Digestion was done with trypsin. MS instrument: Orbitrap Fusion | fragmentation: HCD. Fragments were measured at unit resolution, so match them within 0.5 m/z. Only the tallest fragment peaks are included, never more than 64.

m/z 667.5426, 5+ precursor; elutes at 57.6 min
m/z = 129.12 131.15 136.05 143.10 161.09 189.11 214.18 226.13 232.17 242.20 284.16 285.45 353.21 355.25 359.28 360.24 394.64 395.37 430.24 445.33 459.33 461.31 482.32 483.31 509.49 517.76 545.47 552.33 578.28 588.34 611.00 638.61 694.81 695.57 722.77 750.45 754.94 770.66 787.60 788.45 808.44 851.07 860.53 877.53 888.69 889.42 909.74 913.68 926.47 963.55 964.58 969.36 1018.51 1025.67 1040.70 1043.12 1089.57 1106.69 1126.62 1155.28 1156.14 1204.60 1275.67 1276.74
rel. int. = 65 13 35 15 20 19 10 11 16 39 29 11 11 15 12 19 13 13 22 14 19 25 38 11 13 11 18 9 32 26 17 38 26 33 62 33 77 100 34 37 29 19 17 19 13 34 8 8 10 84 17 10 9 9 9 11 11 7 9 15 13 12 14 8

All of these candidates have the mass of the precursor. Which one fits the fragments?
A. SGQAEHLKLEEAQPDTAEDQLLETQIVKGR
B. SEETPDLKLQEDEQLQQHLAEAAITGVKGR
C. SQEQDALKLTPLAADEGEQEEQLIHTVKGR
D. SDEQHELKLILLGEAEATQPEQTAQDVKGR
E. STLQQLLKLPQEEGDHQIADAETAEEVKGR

Selected: E, STLQQLLKLPQEEGDHQIADAETAEEVKGR. Matches among the b and y ions: 11 for A, 5 for B, 6 for C, 4 for D and 32 for E.

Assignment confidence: 99%
Annotated peaks:
m/z 161.09: a2
m/z 189.11: b2
m/z 214.18: y2-H2O
m/z 232.17: y2
m/z 284.16: b3-H2O
m/z 359.28: y6++
m/z 360.24: y3
m/z 430.24: b4
m/z 445.33: y8++
m/z 459.33: y4
m/z 545.47: y10++
m/z 588.34: y5
m/z 638.61: y12++
m/z 695.57: y19+++
m/z 754.94: b13++
m/z 770.66: y21+++
m/z 788.45: y7
m/z 851.07: y23+++
m/z 888.69: y24+++
m/z 889.42: y8
m/z 909.74: b16++
m/z 913.68: y17++
m/z 926.47: y25+++
m/z 1018.51: y9
m/z 1025.67: b9
m/z 1089.57: y10
m/z 1106.69: y20++
m/z 1155.28: y21++
m/z 1204.60: y11
m/z 1275.67: y12
m/z 1276.74: y12 isotope